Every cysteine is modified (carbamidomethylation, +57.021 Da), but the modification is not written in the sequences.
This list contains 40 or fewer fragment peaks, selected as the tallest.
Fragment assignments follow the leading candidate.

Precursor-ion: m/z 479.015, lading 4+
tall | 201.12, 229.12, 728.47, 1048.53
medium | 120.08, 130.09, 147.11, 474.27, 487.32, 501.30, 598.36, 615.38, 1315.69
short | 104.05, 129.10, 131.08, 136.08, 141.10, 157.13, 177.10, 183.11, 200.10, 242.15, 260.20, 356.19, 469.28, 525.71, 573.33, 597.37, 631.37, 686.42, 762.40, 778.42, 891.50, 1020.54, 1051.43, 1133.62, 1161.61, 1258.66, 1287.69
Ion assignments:
- y1 +K, 147.11
- y5, 501.30
- y6 +P, 598.36
- b2 +AQ, 200.10
- b9, 1048.53
- b10 +L, 1161.61
- b11 +P, 1258.66
- b12 +G, 1315.69
- y1-H2O, 129.10
- y1-NH3, 130.09
- y5-H2O++, 242.15
- a9, 1020.54
- a10, 1133.62
- a12, 1287.69
Potential peptides:
#1 AQLTLQIIELPGPPASVK with a calcium ion in place of two protons (+37.947 Da) (unlocalised) | 40%

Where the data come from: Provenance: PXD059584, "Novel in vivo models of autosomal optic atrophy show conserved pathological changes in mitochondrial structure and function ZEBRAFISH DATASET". The material is from Danio rerio. Conditions of this sample: material: larval heads. Digestion enzyme: trypsin. The measurements were made on Q Exactive. The peak lists were processed by MaxQuant, which moves fragments of known charge to their 1+ m/z.